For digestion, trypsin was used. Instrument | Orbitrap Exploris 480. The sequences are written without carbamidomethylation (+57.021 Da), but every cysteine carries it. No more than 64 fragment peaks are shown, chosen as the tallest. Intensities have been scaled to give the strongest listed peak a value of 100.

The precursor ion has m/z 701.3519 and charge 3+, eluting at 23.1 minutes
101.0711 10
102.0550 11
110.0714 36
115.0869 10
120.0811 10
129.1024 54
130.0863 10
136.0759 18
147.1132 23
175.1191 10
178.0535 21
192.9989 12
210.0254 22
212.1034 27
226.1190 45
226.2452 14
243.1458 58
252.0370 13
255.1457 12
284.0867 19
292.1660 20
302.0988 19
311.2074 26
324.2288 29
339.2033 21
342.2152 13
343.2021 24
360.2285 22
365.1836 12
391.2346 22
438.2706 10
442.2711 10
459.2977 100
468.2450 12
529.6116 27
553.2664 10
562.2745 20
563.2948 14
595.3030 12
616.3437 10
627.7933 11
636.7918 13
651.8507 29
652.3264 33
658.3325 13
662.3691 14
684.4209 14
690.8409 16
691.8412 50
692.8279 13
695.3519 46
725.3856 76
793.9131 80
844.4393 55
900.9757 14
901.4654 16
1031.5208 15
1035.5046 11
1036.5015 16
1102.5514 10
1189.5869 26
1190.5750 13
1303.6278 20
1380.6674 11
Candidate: EGDLTHFNQRLEGFSVPR [strong, 90%]
Formula: C92H140N28O29 | Precursor error: -0.1 ppm | Bonds covered: 7 of 17 | Order taken from the database: E1-D3, N8-E12, G13-P17
Assigned peaks:
175.1191 → y1
662.3691 → y6
651.8507 → y11++
725.3856 → y12++
793.9131 → y13++
844.4393 → y14++
900.9757 → y15++
302.0988 → b3
255.1457 → y2-NH3
284.0867 → b3-H2O
102.0550 → a1
695.3519 → parent-H2O+++
101.0711 → immonium Q
110.0714 → immonium H
120.0811 → immonium F